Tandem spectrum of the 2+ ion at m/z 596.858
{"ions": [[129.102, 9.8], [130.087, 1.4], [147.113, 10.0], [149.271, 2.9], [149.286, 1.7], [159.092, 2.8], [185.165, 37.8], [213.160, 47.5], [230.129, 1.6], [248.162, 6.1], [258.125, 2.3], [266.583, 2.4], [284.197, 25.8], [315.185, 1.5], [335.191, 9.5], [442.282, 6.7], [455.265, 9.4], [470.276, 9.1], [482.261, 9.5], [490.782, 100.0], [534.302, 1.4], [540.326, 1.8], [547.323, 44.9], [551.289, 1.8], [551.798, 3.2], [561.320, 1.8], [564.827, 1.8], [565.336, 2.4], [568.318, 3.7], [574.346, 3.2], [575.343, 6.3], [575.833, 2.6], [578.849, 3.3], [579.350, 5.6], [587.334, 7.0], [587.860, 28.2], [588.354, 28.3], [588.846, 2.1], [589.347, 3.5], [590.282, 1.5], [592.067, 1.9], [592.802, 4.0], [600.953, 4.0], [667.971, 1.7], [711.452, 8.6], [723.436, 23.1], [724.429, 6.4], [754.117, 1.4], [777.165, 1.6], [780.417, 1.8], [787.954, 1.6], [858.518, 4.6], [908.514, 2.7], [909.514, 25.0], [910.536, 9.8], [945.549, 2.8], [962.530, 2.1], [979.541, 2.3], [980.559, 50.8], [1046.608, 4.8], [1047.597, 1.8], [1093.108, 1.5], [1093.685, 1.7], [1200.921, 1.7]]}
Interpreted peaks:
| m/z | ion |
|---|---|
| 147.113 | y1 |
| 248.162 | y2 |
| 335.191 | y3 |
| 482.261 | y4 |
| 723.436 | y6 |
| 909.514 | y7 |
| 455.265 | y7(2+) |
| 980.559 | y8 |
| 490.782 | y8(2+) |
| 547.323 | y9(2+) |
| 213.160 | b2 |
| 284.197 | b3 |
| 470.276 | b4 |
| 711.452 | b6 |
| 858.518 | b7 |
| 945.549 | b8 |
| 1046.608 | b9 |
| 129.102 | y1-H2O |
| 130.087 | y1-NH3 |
| 962.530 | y8-H2O |
| 185.165 | a2 |
| 442.282 | a4 |
| 587.860 | precursor-H2O(2+) |
| 588.354 | precursor-NH3(2+) |
| 230.129 | internal AW-CO |
| 258.125 | internal AW |
| 159.092 | Imm-W |
Peptide call: VLAWKIFSTK
Certainty: secure, 99%
Also possible: none in contention
Mods: none
Elemental formula: C59H93N13O13
Explained intensity: 83%
Stretches of unproven order: K5-I6

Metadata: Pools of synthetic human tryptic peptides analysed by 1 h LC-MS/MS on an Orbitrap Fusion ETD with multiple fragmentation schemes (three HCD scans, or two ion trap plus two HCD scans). The sample: run type: standard. Fragment ions were generated by HCD. Material: synthetic peptides.